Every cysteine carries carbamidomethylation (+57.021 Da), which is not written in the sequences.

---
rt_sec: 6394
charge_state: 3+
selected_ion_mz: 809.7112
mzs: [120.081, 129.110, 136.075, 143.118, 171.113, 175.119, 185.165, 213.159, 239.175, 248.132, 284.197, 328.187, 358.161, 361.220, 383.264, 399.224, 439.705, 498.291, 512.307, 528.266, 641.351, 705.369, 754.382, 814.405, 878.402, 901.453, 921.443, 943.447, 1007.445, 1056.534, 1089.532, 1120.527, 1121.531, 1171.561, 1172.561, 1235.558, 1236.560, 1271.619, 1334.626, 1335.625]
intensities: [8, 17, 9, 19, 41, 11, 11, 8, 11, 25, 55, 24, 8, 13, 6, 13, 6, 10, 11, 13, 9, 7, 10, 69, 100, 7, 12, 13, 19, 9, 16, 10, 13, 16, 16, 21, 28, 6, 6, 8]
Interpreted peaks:
ion	m/z
y(1)	175.119
y(6)	705.369
y(8)	921.443
y(10)	1089.532
b(7)	754.382
b(8)	901.453
imm(F)	120.081
imm(Y)	136.075
Rank 1: ARPSDQVFCYNPATDSWSAVR
Confidence: strong, 90%
Could also be: none in contention
PTMs: only the fixed ones
Elemental formula: C105H155N31O34S
Share of listed intensity explained: 11%
Species: Homo sapiens

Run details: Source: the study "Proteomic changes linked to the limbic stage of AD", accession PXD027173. In terms of species, the sample is from Homo sapiens. Digested with trypsin. Instrument = Q Exactive HF; fragmentation = HCD.